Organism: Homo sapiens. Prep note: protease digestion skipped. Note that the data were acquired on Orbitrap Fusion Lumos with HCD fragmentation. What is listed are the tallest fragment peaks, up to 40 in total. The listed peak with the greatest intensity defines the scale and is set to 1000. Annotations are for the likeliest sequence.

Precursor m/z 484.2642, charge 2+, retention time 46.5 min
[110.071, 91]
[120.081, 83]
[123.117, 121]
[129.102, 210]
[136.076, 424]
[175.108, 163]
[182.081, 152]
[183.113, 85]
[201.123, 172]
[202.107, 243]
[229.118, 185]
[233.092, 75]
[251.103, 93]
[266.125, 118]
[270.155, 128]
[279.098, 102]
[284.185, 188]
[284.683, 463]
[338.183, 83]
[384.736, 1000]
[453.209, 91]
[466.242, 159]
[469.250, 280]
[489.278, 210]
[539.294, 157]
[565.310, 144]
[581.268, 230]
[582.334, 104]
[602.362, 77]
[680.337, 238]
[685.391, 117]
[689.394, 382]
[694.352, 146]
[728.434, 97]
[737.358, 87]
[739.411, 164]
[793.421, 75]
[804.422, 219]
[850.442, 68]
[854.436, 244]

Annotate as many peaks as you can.
854.436 [y8]; 229.118 [b2]; 201.123 [a2]; 739.411 [y7]; 175.108 [y2]; 466.242 [internal SIHQ]; 539.294 [y5]; 694.352 [b6]; 110.071 [H immonium]; 453.209 [internal DSIH]; 338.183 [internal SIH]; 793.421 [b7]; 850.442 [b8]

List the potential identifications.
IDSIHQVGV (0.99)

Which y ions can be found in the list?
y2, y5, y7 and y8.

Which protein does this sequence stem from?
Disco-interacting protein 2 homolog A (DIP2A, Q14689), residues 881 to 889 (shared; other genes: 2).

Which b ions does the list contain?
b2, b6, b7 and b8.

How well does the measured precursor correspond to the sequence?
The calculated m/z equals 484.2640; accordingly, the error equals +0.4 ppm.